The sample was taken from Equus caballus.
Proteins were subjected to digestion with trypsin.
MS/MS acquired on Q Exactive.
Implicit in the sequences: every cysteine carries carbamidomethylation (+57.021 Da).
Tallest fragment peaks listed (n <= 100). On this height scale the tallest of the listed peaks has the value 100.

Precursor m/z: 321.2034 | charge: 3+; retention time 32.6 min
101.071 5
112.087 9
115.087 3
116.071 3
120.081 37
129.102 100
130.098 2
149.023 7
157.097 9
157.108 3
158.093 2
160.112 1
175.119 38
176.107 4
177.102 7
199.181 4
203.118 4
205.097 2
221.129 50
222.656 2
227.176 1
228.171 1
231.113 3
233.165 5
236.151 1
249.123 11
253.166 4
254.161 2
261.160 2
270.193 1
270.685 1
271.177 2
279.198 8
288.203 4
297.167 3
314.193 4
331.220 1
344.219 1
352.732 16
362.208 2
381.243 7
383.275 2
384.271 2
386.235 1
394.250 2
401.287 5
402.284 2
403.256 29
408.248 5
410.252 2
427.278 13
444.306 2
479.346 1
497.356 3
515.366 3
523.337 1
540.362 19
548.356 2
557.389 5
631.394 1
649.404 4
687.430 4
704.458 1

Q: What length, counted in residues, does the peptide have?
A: 8 residues long.

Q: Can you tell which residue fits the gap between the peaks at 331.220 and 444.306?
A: The observed gap, 113.086, agrees with the residue mass of leucine or isoleucine (L/I), 113.084.

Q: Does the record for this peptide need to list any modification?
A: Negative.

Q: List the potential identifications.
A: {"GVTFLLRR": "99%"}

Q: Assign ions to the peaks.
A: imm(R-NH3) = 112.087 | imm(F) = 120.081 | a2 = 129.102 | b2 = 157.097 | y1-H2O = 157.108 | y1-NH3 = 158.093 | y1 = 175.119 | internal LL-CO = 199.181 | internal TF-CO = 221.129 | y3^2+ = 222.656 | internal LL = 227.176 | internal TF-H2O = 231.113 | internal FL-CO = 233.165 | internal TF = 249.123 | internal FL = 261.160 | internal LR = 270.193 | y4-NH3^2+ = 270.685 | y4^2+ = 279.198 | y2-NH3 = 314.193 | y2 = 331.220 | y5-NH3^2+ = 344.219 | y5^2+ = 352.732 | internal TFL = 362.208 | internal LLR = 383.275 | y6^2+ = 403.256 | y3-NH3 = 427.278 | y3 = 444.306 | y4-NH3 = 540.362 | y4 = 557.389 | y5-NH3 = 687.430 | y5 = 704.458

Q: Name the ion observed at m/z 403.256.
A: mz=403.256; ion=y6^2+; description=the last 6 residues (TFLLRR), charge 2+

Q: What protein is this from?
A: Alpha-1-B glycoprotein (A1BG, F6VJR6), residues 148 to 155.

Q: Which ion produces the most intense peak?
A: m/z 129.102 is a2: the first 2 residues (GV), charge 1+, minus CO.